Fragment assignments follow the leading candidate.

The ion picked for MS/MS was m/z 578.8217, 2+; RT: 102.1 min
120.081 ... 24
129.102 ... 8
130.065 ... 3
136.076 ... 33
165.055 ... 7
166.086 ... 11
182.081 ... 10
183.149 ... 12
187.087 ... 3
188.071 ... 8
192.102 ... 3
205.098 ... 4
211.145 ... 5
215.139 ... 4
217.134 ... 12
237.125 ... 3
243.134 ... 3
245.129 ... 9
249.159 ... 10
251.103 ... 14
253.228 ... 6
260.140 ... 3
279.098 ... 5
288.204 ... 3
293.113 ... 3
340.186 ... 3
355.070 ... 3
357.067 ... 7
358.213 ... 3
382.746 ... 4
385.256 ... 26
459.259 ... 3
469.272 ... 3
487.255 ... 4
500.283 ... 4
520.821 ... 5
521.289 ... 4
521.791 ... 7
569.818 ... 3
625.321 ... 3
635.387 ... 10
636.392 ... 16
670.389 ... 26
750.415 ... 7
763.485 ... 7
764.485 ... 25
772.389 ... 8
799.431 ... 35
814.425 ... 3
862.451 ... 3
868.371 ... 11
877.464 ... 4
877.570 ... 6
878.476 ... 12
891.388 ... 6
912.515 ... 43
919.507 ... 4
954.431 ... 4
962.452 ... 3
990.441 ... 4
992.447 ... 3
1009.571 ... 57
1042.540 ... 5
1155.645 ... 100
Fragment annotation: imm(F) (120.081), a2 (217.134), b2 (245.129), PLE internal (340.186), b3 (358.213), y3 (385.256), a4 (459.259), b4 (487.255), y4 (500.283), b9^2 (521.289), p-H2O^2 (569.818), PLEGLD internal (625.321), y6 (670.389), b7 (772.389), y7 (799.431), y8 (912.515), y9 (1009.571)
Likeliest peptide: FPLEGLDLRP
Probability: 0.99
Runners-up: none
PTMs: none; Chemical formula: C54H85N13O15; Calculated monoisotopic mass: 1155.6288 Da; Precursor mass error: +0.0 ppm; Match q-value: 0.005; Measured neutral mass: 1155.629 Da; Residues the ladder does not order: G5-L6, L8-R9

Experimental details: The sample derives from Homo sapiens. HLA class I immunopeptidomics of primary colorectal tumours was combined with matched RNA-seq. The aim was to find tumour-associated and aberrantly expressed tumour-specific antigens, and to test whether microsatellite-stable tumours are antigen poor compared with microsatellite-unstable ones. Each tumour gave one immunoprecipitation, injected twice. Recorded for this sample: material: primary tumor tissue (colon); clinical group: colorectal adenocarcinoma; extract: HLA class I peptides (W6/32 immunoprecipitation). The peptides went into the measurement without being digested by a protease. Measurements were performed with Orbitrap Ascend as the instrument.